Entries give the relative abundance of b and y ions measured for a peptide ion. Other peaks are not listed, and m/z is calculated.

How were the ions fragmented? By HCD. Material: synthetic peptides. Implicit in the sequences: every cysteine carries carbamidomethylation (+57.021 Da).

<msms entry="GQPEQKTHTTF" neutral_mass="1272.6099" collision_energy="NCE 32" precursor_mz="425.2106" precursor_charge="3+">
<peak_mz>166.086 186.087 267.134 453.725 505.241 544.772 606.288 734.383 862.442 991.484</peak_mz>
<h>669 999 448 192 160 405 217 170 295 306</h>
<annotation>"y1" "b2" "y2" "b8++" "y4" "y9++" "y5" "y6" "y7" "y8"</annotation>
</msms>

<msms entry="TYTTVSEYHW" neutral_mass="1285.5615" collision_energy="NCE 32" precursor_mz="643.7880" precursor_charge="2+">
<peak_mz>205.097 265.118 342.156 505.219 721.294 820.362 921.410 1022.458</peak_mz>
<h>585 522 917 317 886 351 466 999</h>
<annotation>"y1" "b2" "y2" "y3" "y5" "y6" "y7" "y8"</annotation>
</msms>

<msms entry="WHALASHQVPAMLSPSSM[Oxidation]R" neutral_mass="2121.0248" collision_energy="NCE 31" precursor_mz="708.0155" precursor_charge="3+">
<peak_mz>175.119 297.139 324.146 395.183 402.201 466.230 508.267 515.765 546.762 564.291 579.304 593.271 599.809 665.330 666.336 680.303 793.387 803.395 899.951 924.428 931.453 995.465 1030.522 1092.518 1191.586</peak_mz>
<h>187 60 737 160 161 999 37 347 225 51 109 417 320 127 112 365 250 227 148 137 266 128 394 750 61</h>
<annotation>"y1" "y5++" "b2" "b3" "b7++" "b8++" "b4" "b9++" "y10++" "b10++" "b5" "y5" "b11++" "b12++" "b6" "y6" "y7" "b7" "y17++" "y8" "b8" "y9" "b9" "y10" "y11"</annotation>
</msms>

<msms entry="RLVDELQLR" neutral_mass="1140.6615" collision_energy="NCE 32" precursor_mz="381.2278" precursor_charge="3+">
<peak_mz>175.119 208.634 265.176 270.192 288.203 369.261 416.262 484.282 484.288 529.346 613.330 658.388 726.414 773.415</peak_mz>
<h>460 5 9 301 452 231 916 999 999 244 761 49 47 21</h>
<annotation>"y1" "y3++" "y4++" "b2" "y2" "b3" "y3" "b8++" "b4" "y4" "b5" "y5" "b6" "y6"</annotation>
</msms>

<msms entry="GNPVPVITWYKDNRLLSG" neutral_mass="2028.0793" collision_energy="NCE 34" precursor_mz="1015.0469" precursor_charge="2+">
<peak_mz>172.072 269.124 368.193 659.383 733.394 774.410 831.454 902.505 1065.569 1251.648 1352.696 1465.780 1661.901</peak_mz>
<h>227 664 203 373 119 103 340 148 173 184 244 134 999</h>
<annotation>"b2" "b3" "b4" "y6" "y12++" "y7" "y14++" "y8" "y9" "y10" "y11" "y12" "y14"</annotation>
</msms>

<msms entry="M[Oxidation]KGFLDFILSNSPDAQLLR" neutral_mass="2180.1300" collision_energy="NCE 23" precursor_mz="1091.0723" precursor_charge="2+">
<peak_mz>175.119 276.138 288.203 333.159 401.287 480.228 529.346 593.312 600.383 708.339 812.462 855.407 899.495 968.491 1013.537 1017.555 1081.575 1100.569 1168.607 1213.654 1282.650 1326.738 1369.682 1473.806 1581.762 1588.833 1701.917 1780.857 1848.985 1906.007</peak_mz>
<h>186 226 75 49 115 121 98 250 561 614 468 233 328 593 339 137 504 999 186 859 140 297 222 502 217 314 139 28 44 191</h>
<annotation>"y1" "b2" "y2" "b3" "y3" "b4" "y4" "b5" "y5" "b6" "y7" "b7" "y8" "b8" "y9" "y18++" "b9" "y10" "b10" "y11" "b11" "y12" "b12" "y13" "b14" "y14" "y15" "b16" "y16" "y17"</annotation>
</msms>